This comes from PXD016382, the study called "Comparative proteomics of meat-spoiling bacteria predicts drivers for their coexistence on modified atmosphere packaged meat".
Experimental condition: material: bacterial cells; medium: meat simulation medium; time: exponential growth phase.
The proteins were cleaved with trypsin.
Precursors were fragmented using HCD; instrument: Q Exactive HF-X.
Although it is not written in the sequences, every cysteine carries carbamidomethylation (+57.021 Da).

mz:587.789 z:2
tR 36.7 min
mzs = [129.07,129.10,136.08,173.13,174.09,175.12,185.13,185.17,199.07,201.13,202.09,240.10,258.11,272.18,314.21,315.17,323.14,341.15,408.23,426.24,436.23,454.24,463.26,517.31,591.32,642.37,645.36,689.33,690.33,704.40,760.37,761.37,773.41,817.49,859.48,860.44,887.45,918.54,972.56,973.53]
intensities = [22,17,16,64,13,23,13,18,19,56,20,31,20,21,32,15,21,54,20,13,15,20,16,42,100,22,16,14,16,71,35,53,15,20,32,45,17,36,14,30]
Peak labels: 175.12 is y1, 199.07 is b2-H2O, 272.18 is y2, 642.37 is y5, 773.41 is y6, 887.45 is y7
Peptide: DTANMEQLPR (prob. 0.90)
Chemical formula: C47H79N15O18S | Intensity explained: 10% | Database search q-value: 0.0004 | Protein match: Riboflavin biosynthesis protein (ribF, A0A2R7ZZV4) | Neutral mass: 1173.563 Da | Order not shown by the fragments: D1-A3, E6-L8
Probable co-eluting peptide: EQTLLGATGTGK (2+, m/z 588.33): 258.11 is b2, 463.26 is y5, 591.32 is y7, 704.40 is y8, 817.49 is y9, 918.54 is y10